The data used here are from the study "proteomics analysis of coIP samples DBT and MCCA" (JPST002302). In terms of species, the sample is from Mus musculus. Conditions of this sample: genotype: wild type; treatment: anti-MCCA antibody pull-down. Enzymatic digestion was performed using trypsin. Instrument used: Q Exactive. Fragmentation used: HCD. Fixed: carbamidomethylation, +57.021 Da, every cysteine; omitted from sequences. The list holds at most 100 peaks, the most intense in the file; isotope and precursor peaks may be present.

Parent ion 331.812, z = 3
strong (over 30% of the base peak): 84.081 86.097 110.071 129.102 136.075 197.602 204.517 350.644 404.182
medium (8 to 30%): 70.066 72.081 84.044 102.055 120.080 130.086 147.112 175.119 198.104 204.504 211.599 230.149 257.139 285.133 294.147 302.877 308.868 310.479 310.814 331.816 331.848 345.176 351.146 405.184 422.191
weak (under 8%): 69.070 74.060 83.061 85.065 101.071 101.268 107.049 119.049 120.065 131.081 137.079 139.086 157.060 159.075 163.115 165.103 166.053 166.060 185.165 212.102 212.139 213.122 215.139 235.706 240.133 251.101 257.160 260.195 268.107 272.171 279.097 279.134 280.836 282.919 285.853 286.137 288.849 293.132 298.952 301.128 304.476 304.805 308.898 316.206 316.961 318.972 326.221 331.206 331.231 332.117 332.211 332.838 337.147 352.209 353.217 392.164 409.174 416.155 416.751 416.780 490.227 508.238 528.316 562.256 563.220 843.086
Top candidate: HFHYDM[+15.9949]K - 0.98
Formula: C45H60N12O12S
Intensity explained: 56%
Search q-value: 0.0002
Source protein: Dystrophin (Dmd, P11531)
Protein's organism: Mus musculus
Neutral mass: 992.414 Da
Order not fixed by the main ion series: H1-F2
Fragment matches: {"74.060": "y1++", "84.081": "K-NH3 immonium", "110.071": "H immonium", "120.080": "F immonium", "129.102": "y1-H2O", "130.086": "y1-NH3", "136.075": "Y immonium", "137.079": "Y immonium iso1", "147.112": "y1", "211.599": "b3++", "212.102": "b3++ iso1", "230.149": "y2-CH4SO", "257.139": "a2", "285.133": "b2", "286.137": "b2 iso1", "293.132": "b4++", "294.147": "y2", "310.479": "p-CH4SO+++", "310.814": "p-CH4SO+++ iso1", "345.176": "y3-CH4SO", "350.644": "b5++", "351.146": "b5++ iso1", "404.182": "b3-H2O", "405.184": "b3-H2O iso1", "409.174": "y3", "416.155": "HYD internal", "422.191": "b3", "508.238": "y4-CH4SO", "563.220": "FHYD internal"}